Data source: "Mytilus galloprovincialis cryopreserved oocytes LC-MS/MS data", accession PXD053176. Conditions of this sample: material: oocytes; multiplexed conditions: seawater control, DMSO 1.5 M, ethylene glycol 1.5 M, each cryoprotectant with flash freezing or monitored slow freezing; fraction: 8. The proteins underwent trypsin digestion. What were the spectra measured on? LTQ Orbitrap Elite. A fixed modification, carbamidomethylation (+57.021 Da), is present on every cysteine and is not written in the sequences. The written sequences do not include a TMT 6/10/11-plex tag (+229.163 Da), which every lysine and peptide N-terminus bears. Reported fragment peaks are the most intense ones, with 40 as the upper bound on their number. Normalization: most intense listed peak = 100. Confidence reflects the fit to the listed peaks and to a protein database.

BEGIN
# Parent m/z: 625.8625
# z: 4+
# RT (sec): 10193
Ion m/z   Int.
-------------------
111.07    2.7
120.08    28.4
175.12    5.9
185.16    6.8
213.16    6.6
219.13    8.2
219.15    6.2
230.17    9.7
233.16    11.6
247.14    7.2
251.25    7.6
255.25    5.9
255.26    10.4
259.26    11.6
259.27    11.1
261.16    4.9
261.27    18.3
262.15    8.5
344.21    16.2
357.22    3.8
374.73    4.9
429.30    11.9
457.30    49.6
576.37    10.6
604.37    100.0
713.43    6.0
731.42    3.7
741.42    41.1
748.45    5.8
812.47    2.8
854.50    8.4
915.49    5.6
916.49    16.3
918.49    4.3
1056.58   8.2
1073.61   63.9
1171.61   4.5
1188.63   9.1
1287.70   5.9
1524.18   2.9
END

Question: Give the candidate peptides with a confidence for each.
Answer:
1) NIFHLVFIVDPLDKESR (secure)

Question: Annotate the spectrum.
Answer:
imm F	120.08
y1	175.12
internal LV-CO	185.16
internal LV	213.16
internal VF-CO	219.15
whole tag	230.17
internal IF-CO	233.16
internal VF	247.14
internal IF	261.16
y2	262.15
b1	344.21
y4(2+)	374.73
a2	429.30
b2	457.30
a3	576.37
b3	604.37
a4	713.43
y4-NH3	731.42
b4	741.42
y4	748.45
internal PLDKE	812.47
y7-NH3	1056.58
y7	1073.61
y8-NH3	1171.61
y8	1188.63
y9	1287.70

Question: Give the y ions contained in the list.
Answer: y1, y2, y4, y7, y8 and y9.

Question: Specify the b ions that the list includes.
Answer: b1, b2, b3 and b4.

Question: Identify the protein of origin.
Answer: UDP-glucose:glycoprotein glucosyltransferase (MGAL_10B055210, A0A8B6CDP2), residues 479 to 495.

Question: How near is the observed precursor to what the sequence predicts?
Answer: Calculated m/z: 625.8637; error: -1.8 ppm.